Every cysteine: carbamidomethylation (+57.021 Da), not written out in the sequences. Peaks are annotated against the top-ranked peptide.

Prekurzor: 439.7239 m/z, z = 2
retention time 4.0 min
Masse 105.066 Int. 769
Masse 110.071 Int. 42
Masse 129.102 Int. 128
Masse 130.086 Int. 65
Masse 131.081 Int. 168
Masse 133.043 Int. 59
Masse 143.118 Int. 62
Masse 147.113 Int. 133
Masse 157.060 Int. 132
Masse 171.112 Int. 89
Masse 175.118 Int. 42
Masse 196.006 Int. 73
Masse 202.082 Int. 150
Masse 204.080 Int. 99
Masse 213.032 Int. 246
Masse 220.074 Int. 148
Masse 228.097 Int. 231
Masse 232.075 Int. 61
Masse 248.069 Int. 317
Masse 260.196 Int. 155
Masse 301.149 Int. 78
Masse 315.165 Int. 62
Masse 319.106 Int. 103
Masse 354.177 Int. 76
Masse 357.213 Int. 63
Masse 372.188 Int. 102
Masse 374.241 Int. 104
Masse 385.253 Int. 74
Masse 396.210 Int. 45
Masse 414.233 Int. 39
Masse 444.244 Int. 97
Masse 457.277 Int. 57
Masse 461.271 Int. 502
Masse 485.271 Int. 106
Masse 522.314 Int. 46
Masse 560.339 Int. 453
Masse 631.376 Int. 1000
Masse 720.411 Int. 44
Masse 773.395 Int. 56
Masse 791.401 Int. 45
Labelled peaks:
129.102  y1-18
130.086  y1-17
133.043  immonium C(cam)
143.118  int. AV-28
147.113  y1
171.112  int. AV
202.082  int. SN
204.080  int. CA-28
220.074  a2
232.075  int. CA
248.069  b2
260.196  y2
301.149  int. VSN
315.165  int. SNL
319.106  b3
357.213  y3-17
372.188  int. AVSN
374.241  y3
396.210  y7^2
414.233  int. VSNL
444.244  y4-17
461.271  y4
560.339  y5
631.376  y6
773.395  y7-18
791.401  y7
Putative peptide: SCAVSNLK
Confidence: 99%
PTMs: only the fixed ones
Formula: C35H63N11O13S
Calculated mass: 877.4328 Da
Precursor error: +0.6 ppm
Backbone bonds with an ion: 7 of 7
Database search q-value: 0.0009
Observed mass: 877.433 Da
Order not fixed by the main ion series: none

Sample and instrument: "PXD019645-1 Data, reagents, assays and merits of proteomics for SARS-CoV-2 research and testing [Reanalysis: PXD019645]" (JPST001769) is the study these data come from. Proteins were subjected to digestion with trypsin. The spectra were recorded on Orbitrap Fusion Lumos.